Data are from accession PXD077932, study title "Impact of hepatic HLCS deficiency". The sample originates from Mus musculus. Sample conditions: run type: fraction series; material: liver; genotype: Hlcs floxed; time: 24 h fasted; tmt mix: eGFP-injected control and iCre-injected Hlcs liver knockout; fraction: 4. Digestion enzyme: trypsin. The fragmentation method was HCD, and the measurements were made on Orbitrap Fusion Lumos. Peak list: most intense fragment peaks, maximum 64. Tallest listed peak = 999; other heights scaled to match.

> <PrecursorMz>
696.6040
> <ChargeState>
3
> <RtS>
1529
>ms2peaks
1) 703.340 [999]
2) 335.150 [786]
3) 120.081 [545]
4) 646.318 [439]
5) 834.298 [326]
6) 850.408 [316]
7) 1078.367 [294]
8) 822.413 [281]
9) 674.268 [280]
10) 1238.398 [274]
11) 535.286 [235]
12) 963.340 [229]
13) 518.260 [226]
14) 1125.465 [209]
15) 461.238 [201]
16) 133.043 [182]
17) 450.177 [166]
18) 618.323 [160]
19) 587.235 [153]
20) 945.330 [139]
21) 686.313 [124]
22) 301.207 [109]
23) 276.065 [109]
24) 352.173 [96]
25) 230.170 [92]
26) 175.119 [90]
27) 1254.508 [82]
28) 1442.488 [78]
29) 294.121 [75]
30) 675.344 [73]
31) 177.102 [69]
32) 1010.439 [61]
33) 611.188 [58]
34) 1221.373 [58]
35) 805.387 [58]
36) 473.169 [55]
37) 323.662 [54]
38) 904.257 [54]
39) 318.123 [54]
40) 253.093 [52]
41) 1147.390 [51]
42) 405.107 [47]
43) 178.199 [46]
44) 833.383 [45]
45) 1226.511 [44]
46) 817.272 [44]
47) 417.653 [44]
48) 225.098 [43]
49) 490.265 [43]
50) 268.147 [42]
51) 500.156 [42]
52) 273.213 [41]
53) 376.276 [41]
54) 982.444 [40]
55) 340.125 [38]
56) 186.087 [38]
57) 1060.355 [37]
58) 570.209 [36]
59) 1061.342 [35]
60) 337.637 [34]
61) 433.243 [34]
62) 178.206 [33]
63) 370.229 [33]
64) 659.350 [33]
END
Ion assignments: y1 +R (175.12), y2 +C(+57.02) (335.15), y3 +D (450.18), y4 +H (587.24), y4²⁺ (294.12), y5 +S (674.27), y5²⁺ (337.64), y6 +C(+57.02) (834.30), y6²⁺ (417.65), y7 +E (963.34), y8 +D (1078.37), y9 +C(+57.02) (1238.40), y11 +GF (1442.49), b1 +(+229.16)-A (301.21), b2 +C(+57.02) (461.24), b3 +G (518.26), b4 +Q (646.32), b5 +G (703.34), b6 +F (850.41), b7 +C(+57.02) (1010.44), b8 +D (1125.47), b9 +E (1254.51), y2-NH3 (318.12), y4-NH3 (570.21), y6-NH3 (817.27), y7-H2O (945.33), y7-H2O²⁺ (473.17), y8-H2O (1060.36), y8-NH3 (1061.34), y9-NH3 (1221.37), y9-NH3²⁺ (611.19), b5-NH3 (686.31), b6-NH3 (833.38), a1 (273.21), a2 (433.24), a3 (490.27), a4 (618.32), a5 (675.34), a6 (822.41), a7 (982.44), a9 (1226.51), internal GQ (186.09), internal SH (225.10), internal HD (253.09), internal C(+57.02)D (276.07), internal SHD (340.13), internal C(+57.02)DE (405.11), internal C(+57.02)SHD (500.16), immonium F (120.08), immonium C(cam) (133.04), cleaved tag (230.17)
Sequences that fit: {"(+229.16)-AC(+57.02)GQGFC(+57.02)DEC(+57.02)SHDC(+57.02)R": 0.99}
Modified residues: a TMT 6/10/11-plex tag on the N-terminus, carbamidomethylation on C2, carbamidomethylation on C7, carbamidomethylation on C10 and carbamidomethylation on C14; Chemical formula: C77[13C]4H123N26[15N]O30S4; Theoretical neutral mass: 2086.7917 Da; Explained intensity: 90%; Bonds covered: 14 of 14; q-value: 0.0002; Observed mass: 2086.790 Da; Order not fixed by the main ion series: none